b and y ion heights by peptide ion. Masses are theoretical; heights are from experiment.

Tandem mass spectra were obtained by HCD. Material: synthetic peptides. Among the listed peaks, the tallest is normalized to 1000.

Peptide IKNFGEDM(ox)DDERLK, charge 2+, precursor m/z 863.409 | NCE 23
BEGIN PEAKS
1484.6322 | 224 (y12)
1370.5892 | 266 (y11)
1310.5205 | 66 (b11)
1223.5209 | 294 (y10)
1181.4779 | 406 (b10)
1066.4509 | 261 (b9)
1037.4568 | 182 (y8)
922.4299 | 371 (y7)
806.8672 | 331 (y13 2+)
804.3887 | 354 (b7)
790.3565 | 479 (b13 2+)
775.3945 | 102 (y6)
742.8198 | 1000 (y12 2+)
733.8145 | 174 (b12 2+)
689.3617 | 61 (b6)
685.7983 | 59 (y11 2+)
660.3675 | 282 (y5)
545.3406 | 570 (y4)
503.2976 | 86 (b4)
416.2980 | 125 (y3)
356.2292 | 176 (b3)
242.1863 | 229 (b2)
END PEAKS

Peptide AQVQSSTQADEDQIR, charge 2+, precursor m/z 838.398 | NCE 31
BEGIN PEAKS
1476.6925 | 194 (y13)
1388.5924 | 7 (b13)
1377.6240 | 303 (y12)
1249.5656 | 812 (y11)
1162.5334 | 372 (y10)
1145.5070 | 23 (b11)
1075.5015 | 322 (y9)
974.4537 | 214 (y8)
901.4374 | 8 (b9)
846.3952 | 354 (y7)
830.4003 | 14 (b8)
775.3581 | 224 (y6)
738.8499 | 19 (y13 2+)
702.3417 | 14 (b7)
689.3157 | 29 (y12 2+)
660.3311 | 194 (y5)
601.2940 | 7 (b6)
538.2543 | 13 (y9 2+)
531.2885 | 91 (y4)
514.2620 | 45 (b5)
487.7305 | 9 (y8 2+)
427.2299 | 56 (b4)
416.2616 | 179 (y3)
299.1714 | 281 (b3)
288.2030 | 45 (y2)
200.1030 | 1000 (b2)
175.1190 | 96 (y1)
END PEAKS

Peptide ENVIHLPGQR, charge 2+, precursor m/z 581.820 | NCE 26
BEGIN PEAKS
988.5211 | 14 (b9)
919.5472 | 49 (y8)
820.4788 | 303 (y7)
803.4410 | 11 (b7)
707.3947 | 1000 (y6)
706.3882 | 339 (b6)
593.3042 | 297 (b5)
570.3358 | 567 (y5)
517.2987 | 119 (y9 2+)
460.2773 | 151 (y8 2+)
457.2518 | 1000 (y4)
456.2453 | 106 (b4)
410.7430 | 208 (y7 2+)
360.1990 | 33 (y3)
354.2010 | 290 (y6 2+)
343.1612 | 495 (b3)
297.1557 | 87 (b5 2+)
244.0928 | 271 (b2)
175.1190 | 62 (y1)
END PEAKS

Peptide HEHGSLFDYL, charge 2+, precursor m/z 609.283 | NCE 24
BEGIN PEAKS
1086.4640 | 117 (b9)
1080.4996 | 5 (y9)
951.4570 | 9 (y8)
923.4006 | 675 (b8)
814.3981 | 5 (y7)
808.3737 | 180 (b7)
670.3447 | 7 (y5)
661.3052 | 112 (b6)
557.2606 | 25 (y4)
548.2212 | 28 (b5)
543.7356 | 625 (b9 2+)
462.2039 | 1000 (b8 2+)
461.1891 | 9 (b4)
410.1922 | 40 (y3)
404.6905 | 40 (b7 2+)
404.1677 | 17 (b3)
331.1562 | 26 (b6 2+)
295.1652 | 275 (y2)
267.1088 | 13 (b2)
132.1019 | 44 (y1)
END PEAKS

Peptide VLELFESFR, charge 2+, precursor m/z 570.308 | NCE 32
BEGIN PEAKS
1040.5411 | 151 (y8)
927.4570 | 1000 (y7)
798.4145 | 528 (y6)
685.3304 | 583 (y5)
602.3548 | 2 (b5)
538.2620 | 237 (y4)
520.7742 | 4 (y8 2+)
455.2864 | 20 (b4)
409.2194 | 191 (y3)
399.7109 | 7 (y6 2+)
343.1689 | 23 (y5 2+)
342.2024 | 229 (b3)
322.1874 | 33 (y2)
213.1598 | 541 (b2)
175.1190 | 57 (y1)
END PEAKS

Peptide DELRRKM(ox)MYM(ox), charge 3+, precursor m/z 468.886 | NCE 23
BEGIN PEAKS
620.3022 | 1000 (b9 2+)
580.7905 | 74 (y8 2+)
538.7706 | 133 (b8 2+)
473.2504 | 38 (b7 2+)
460.1570 | 14 (y3)
329.1166 | 65 (y2)
245.0768 | 23 (b2)
166.0532 | 401 (y1)
END PEAKS

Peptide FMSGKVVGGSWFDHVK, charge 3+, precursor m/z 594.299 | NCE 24
BEGIN PEAKS
1230.6266 | 18 (y11)
1131.5582 | 30 (y10)
1032.4897 | 78 (y9)
975.4683 | 19 (y8)
950.4764 | 59 (b10)
918.4468 | 14 (y7)
863.4444 | 31 (b9)
831.4148 | 82 (y6)
817.4114 | 218 (y15 2+)
806.4229 | 22 (b8)
751.8912 | 1000 (y14 2+)
749.4014 | 28 (b7)
708.3751 | 78 (y13 2+)
679.8644 | 22 (y12 2+)
650.3331 | 33 (b6)
645.3355 | 168 (y5)
615.8170 | 20 (y11 2+)
566.2827 | 40 (y10 2+)
516.7485 | 37 (y9 2+)
498.2671 | 51 (y4)
488.2378 | 29 (y8 2+)
475.7419 | 12 (b10 2+)
459.7271 | 29 (y7 2+)
416.2110 | 56 (y6 2+)
383.2401 | 45 (y3)
375.2044 | 13 (b7 2+)
366.1482 | 19 (b3)
323.1714 | 19 (y5 2+)
279.1162 | 222 (b2)
246.1812 | 37 (y2)
147.1128 | 75 (y1)
END PEAKS

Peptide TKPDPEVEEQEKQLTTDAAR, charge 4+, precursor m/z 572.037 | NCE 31
BEGIN PEAKS
1282.5797 | 60 (b11)
1153.5371 | 24 (b10)
1132.5957 | 28 (y10)
1025.4786 | 41 (b9)
1003.5531 | 67 (y9)
922.4553 | 83 (y16 2+)
896.4360 | 93 (b8)
875.4581 | 190 (y8)
873.9288 | 34 (y15 2+)
826.4123 | 83 (b14 2+)
809.4076 | 241 (y14 2+)
769.8703 | 252 (b13 2+)
767.3934 | 164 (b7)
759.8734 | 385 (y13 2+)
747.3995 | 263 (y7)
705.8410 | 91 (b12 2+)
695.3521 | 297 (y12 2+)
685.9991 | 28 (y18 3+)
680.6638 | 35 (b18 3+)
668.3250 | 592 (b6)
634.3155 | 632 (y6)
630.8307 | 101 (y11 2+)
615.3059 | 99 (y16 3+)
566.8015 | 52 (y10 2+)
533.2678 | 1000 (y5)
502.2802 | 100 (y9 2+)
448.7216 | 33 (b8 2+)
442.2296 | 257 (b4)
438.2327 | 27 (y8 2+)
432.2201 | 474 (y4)
384.2003 | 57 (b7 2+)
334.6661 | 106 (b6 2+)
317.6614 | 37 (y6 2+)
317.1932 | 553 (y3)
270.1448 | 31 (b5 2+)
267.1375 | 74 (y5 2+)
246.1561 | 79 (y2)
230.1499 | 461 (b2)
175.1190 | 168 (y1)
END PEAKS